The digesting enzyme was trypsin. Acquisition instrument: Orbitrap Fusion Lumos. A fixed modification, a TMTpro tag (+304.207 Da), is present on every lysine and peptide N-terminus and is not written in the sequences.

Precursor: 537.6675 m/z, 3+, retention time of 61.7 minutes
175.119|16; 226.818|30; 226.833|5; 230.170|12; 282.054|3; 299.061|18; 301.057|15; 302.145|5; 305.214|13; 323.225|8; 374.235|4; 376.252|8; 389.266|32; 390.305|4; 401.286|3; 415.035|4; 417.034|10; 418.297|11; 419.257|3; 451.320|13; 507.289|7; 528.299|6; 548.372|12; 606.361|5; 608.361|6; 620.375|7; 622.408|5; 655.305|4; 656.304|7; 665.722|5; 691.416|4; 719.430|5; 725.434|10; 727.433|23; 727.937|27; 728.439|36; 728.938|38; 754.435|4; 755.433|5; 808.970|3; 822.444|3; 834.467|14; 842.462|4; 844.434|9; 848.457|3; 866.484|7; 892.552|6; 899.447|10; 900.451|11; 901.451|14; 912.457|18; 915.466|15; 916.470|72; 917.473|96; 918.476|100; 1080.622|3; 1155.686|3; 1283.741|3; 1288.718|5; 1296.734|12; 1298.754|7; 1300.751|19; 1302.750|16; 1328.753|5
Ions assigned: {"389.266": "y4(2+)", "175.119": "y1", "834.467": "b5", "305.214": "intact tag", "376.252": "b1", "620.375": "b3", "507.289": "b2", "892.552": "y5"}
Peptide matches:
1. AMLVDVAKR: fairly high
Calculated monoisotopic mass: 1609.9835 Da | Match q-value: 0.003 | Order taken from the database: V6-K8